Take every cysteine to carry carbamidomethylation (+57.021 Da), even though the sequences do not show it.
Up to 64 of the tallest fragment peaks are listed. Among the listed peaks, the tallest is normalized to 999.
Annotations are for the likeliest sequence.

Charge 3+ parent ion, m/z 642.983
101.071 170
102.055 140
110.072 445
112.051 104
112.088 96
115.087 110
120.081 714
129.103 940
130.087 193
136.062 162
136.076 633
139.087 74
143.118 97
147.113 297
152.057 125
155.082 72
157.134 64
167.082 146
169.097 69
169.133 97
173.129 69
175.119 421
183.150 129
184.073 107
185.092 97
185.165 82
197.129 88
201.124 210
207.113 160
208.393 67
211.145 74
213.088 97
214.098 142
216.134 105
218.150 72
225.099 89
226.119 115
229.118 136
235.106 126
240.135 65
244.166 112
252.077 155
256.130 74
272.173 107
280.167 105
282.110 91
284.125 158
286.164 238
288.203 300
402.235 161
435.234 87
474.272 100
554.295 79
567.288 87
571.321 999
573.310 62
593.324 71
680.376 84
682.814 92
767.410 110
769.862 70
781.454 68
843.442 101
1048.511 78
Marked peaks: 102.055 immonium E | 110.072 immonium H | 112.088 immonium R-NH3 | 175.119 y1 | 216.134 a2 | 226.119 b2-H2O | 284.125 int(PGE) | 286.164 y5²⁺ | 288.203 y2 | 435.234 int(HLSP) | 474.272 y4 | 554.295 y5-NH3 | 567.288 b5 | 571.321 y5 | 680.376 b6 | 767.410 b7 | 781.454 y7 | 1048.511 b10-H3PO4
Matches:
1) DKVSHLSPDS[+79.9663]PLPGEIR [more likely than not]
2) DKVSHLS[+79.9663]PDSPLPGEIR [less likely]
Protein: Ubiquitin-like protease family profile domain-containing protein (NCU01366, V5IP91)
Location: 1072-1088
Taxon: Neurospora crassa

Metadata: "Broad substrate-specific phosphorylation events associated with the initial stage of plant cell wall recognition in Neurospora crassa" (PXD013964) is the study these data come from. Taxon: Neurospora crassa. Conditions of this sample: strain: FGSC 2489; genotype: wild type; medium: Vogel's salts, pre-grown on 2% sucrose; treatment: cellobiose; dose: 0.5%; time: 2 minute; extract: IMAC phosphopeptide enrichment. Protease for the digest: trypsin. Acquired on Q Exactive.